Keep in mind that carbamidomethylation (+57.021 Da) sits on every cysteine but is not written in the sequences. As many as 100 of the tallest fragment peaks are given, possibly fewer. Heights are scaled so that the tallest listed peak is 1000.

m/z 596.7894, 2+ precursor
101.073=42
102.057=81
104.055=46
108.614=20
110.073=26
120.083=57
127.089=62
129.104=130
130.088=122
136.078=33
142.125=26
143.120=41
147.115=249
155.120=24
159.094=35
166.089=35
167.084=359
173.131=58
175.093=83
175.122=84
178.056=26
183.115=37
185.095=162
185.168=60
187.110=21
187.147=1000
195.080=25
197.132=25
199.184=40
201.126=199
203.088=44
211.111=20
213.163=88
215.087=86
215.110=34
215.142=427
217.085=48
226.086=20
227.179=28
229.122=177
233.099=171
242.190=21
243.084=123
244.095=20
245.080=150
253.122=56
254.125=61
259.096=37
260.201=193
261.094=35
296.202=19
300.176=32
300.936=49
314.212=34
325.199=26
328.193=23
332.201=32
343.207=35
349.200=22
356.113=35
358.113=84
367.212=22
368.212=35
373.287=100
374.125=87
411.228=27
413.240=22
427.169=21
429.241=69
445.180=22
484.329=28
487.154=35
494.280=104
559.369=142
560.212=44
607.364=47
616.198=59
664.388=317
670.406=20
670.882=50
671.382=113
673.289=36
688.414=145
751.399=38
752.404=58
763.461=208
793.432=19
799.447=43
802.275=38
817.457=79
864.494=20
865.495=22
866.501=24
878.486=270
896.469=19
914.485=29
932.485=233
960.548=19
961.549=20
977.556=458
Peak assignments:
- 147.115: y(1)
- 932.485: y(7)
- 260.201: y(2)
- 233.099: a(2)
- 688.414: y(5)
- 559.369: y(4)
- 129.104: y(1)-H2O
- 243.084: b(2)-H2O
- 130.088: y(1)-NH3
- 671.382: y(5)-NH3
- 373.287: y(3)
- 374.125: DEE internal
- 358.113: b(3)-H2O
- 102.057: a(1)
- 817.457: y(6)
- 616.198: b(5)-H2O
- 104.055: imm(M)
- 799.447: y(6)-H2O
- 159.094: imm(W)
- 261.094: b(2)
- 356.113: DEE-H2O internal
- 487.154: b(4)-H2O
- 445.180: EEW internal
- 242.190: y(2)-H2O
- 427.169: EEW-H2O internal
- 670.406: y(5)-H2O
Sequence: EMDEEWLLK
Assignment confidence: 0.99
PTMs: none
Matched intensity: 28%
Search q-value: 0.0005
From protein: Pyruvate dehydrogenase E1 component subunit alpha (pdhA, A0A1D2LH44)
Protein positions: 288-296
Protein's organism: Brochothrix thermosphacta
Neutral mass: 1191.564 Da
Residues whose order the peaks leave open: E1-M2
Likely interfering peptide: TIVDVGLGYVR, 2+, precursor 596.35. Ions: y(1) 175.122, b(2) 215.142, b(3) 314.212, b(4) 429.241, y(4) 494.280, y(5) 607.364, y(6) 664.388, y(7) 763.461, y(8) 878.486, y(9) 977.556

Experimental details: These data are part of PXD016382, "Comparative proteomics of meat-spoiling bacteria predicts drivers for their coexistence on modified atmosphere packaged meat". The sample: material: bacterial cells; medium: meat simulation medium; time: exponential growth phase. The peptides result from digestion with trypsin. Tandem mass spectra were obtained on Q Exactive HF-X by means of HCD fragmentation.